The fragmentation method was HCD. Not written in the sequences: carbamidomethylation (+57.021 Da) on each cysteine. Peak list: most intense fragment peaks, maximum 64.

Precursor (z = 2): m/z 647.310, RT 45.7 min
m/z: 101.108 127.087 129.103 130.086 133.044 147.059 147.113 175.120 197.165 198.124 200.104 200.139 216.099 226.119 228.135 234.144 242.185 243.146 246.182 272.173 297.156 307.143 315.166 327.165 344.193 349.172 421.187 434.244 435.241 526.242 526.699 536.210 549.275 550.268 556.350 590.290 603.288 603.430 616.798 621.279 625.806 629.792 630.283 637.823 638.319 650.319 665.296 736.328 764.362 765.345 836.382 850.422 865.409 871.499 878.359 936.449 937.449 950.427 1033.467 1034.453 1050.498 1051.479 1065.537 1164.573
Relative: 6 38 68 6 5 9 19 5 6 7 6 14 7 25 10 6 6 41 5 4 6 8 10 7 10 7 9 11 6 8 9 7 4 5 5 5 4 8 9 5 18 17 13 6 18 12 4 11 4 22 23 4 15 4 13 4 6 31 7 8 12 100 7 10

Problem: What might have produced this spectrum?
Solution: (carb)-AKTNADTDGMVK
Probability correct: 0.99
Lower-ranked matches: none close

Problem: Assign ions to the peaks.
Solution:
1051.479,y10
129.103,y1-H2O
243.146,b2
950.427,y9
226.119,b2-NH3
836.382,y8
765.345,y7
147.113,y1
650.319,y6
434.244,y4
344.193,b3
526.242,y10 2+
1034.453,y10-NH3
216.099,TN internal
327.165,b3-NH3
1033.467,y10-H2O
130.086,y1-NH3
101.108,imm(K)
246.182,y2
590.290,y11 2+
549.275,y5
Probably mixed in: KINSITVDNCK/2 at m/z 646.34, with b2 242.185, y2 307.143, y3 421.187, y4 536.210, b5 556.350, y6 736.328, y8 936.449